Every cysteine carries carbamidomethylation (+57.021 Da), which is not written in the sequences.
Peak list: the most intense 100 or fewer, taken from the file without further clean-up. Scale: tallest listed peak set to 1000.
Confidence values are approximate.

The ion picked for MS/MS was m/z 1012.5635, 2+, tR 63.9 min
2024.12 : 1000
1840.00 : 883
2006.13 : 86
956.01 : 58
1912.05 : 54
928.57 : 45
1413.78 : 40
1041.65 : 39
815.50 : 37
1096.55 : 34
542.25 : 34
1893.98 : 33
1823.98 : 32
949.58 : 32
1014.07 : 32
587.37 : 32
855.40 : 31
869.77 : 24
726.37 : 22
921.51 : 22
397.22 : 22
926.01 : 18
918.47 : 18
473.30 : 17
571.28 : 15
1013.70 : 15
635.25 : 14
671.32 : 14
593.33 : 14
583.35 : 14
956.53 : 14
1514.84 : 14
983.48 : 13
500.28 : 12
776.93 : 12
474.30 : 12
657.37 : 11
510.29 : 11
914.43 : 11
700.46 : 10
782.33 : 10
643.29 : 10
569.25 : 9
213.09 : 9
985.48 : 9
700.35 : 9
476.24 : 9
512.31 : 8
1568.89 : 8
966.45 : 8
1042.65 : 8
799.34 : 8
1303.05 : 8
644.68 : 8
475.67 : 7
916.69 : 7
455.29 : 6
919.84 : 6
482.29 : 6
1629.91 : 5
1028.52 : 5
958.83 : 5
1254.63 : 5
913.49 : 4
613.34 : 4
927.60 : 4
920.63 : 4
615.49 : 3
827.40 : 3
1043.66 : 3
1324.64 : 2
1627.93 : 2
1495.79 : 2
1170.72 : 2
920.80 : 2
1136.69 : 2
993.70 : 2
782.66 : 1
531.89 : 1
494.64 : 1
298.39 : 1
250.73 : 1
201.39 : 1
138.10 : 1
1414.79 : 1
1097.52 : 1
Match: IAPDLTDEQLLDIIDIVK
Certainty: secure
Could also be: none close
Mods: none
Molecular formula: C91H154N20O31
Mass error: +1.8 ppm
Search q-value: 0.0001
Protein: Dihydroorotate dehydrogenase (quinone) (pyrD, A5FHT2)
Location: 223-240
Taxon: Flavobacterium johnsoniae
Order not fixed by the main ion series: P3-D4, I14-K18
Peaks accounted for: 587.37 (y5); 700.46 (y6); 815.50 (y7); 928.57 (y8); 1041.65 (y9); 1413.78 (y12); 1514.84 (y13); 1627.93 (y14); 1840.00 (y16); 956.01 (y17^2); 510.29 (b5); 726.37 (b7); 855.40 (b8); 983.48 (b9); 1096.55 (b10); 1324.64 (b12); 1893.98 (y17-17); 593.33 (b6-18); 966.45 (b9-17); 2024.12 (p); 1042.65 (y9 13C); 1043.66 (y9 13C2); 1414.79 (y12 13C)

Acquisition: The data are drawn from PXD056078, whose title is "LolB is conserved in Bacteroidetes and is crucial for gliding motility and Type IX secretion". The sample is from Flavobacterium johnsoniae. Protein digestion was performed with trypsin. MS used: timsTOF Pro.